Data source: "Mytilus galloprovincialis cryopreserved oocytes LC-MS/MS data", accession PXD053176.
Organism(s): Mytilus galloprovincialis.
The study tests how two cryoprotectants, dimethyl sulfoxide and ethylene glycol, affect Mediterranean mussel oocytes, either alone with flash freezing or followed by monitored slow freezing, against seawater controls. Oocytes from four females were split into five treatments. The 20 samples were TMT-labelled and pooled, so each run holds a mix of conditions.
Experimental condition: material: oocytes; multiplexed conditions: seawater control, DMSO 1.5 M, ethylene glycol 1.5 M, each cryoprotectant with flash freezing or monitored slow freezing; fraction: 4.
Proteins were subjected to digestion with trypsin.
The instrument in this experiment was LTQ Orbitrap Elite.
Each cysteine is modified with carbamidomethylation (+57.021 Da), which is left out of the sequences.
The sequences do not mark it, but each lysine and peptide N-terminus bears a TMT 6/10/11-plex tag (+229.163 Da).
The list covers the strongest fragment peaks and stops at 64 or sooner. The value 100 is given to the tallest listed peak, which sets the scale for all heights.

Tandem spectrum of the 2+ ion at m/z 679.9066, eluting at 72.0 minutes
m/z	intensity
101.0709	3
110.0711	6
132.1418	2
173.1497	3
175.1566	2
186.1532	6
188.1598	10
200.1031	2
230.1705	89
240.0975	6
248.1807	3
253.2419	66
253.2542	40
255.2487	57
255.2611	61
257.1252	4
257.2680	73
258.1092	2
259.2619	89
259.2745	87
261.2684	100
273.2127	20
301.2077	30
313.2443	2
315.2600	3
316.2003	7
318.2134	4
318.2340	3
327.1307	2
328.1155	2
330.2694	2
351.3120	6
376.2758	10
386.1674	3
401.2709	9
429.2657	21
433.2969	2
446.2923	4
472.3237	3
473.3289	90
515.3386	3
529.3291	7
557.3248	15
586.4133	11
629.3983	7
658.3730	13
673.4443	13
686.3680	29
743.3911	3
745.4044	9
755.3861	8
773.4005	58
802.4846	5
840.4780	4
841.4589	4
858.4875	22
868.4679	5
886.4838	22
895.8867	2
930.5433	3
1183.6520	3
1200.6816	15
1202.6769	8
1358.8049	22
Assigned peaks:
y1 +K	376.2758
y2 +P	473.3289
y3 +L	586.4133
y4 +S	673.4443
y5 +E	802.4846
y6 +Q	930.5433
b1 +A	301.2077
b2 +Q	429.2657
b3 +Q	557.3248
b4 +E	686.3680
b5 +S	773.4005
b6 +L	886.4838
b5-H2O	755.3861
b6-H2O	868.4679
a1	273.2127
a2	401.2709
a3	529.3291
a4	658.3730
a5	745.4044
a6	858.4875
precursor	1358.8049
int. QQE	386.1674
imm. Q	101.0709
whole tag	230.1705
Peptide: AQQESLPK (confident)
Mods: only the fixed ones | Mass error: +1.1 ppm | Cleavages seen: 7 of 7 | Taxon: Mytilus galloprovincialis | Measured neutral mass: 1357.799 Da | Specificity: one end was not made by the enzyme | Residues the ladder does not order: none